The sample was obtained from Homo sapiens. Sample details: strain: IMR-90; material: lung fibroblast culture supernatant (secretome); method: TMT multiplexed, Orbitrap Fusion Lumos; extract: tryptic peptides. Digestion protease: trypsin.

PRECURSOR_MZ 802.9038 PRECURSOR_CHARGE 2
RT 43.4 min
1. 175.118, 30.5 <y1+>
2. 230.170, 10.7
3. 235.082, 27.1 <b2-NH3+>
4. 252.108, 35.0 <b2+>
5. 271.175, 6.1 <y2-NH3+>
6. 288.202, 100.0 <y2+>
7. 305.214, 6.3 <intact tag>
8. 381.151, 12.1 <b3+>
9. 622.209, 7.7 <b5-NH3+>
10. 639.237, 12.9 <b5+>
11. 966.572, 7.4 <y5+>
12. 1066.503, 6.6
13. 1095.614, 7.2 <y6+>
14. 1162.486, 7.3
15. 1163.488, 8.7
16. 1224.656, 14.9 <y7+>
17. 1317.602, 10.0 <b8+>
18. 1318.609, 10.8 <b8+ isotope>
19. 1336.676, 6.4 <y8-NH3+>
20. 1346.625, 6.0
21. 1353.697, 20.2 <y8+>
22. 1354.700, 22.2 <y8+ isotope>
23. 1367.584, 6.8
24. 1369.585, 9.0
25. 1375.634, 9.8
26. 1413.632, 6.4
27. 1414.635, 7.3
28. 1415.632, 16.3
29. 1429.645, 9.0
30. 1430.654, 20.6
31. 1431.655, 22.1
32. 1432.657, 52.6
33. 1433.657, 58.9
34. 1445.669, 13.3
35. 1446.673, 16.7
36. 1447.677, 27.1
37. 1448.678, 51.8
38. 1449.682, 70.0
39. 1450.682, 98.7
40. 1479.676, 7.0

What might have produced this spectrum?
1. NHEEEMK[+304.2071]DLR (99%)

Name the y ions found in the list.
y1, y2, y5, y6, y7 and y8.

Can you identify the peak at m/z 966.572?
The m/z 966.572 peak is y5+, meaning the last 5 residues (MKDLR), charge 1+.

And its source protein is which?
Keratin, type I cytoskeletal 10 (KRT10, P13645), residues 286 to 295.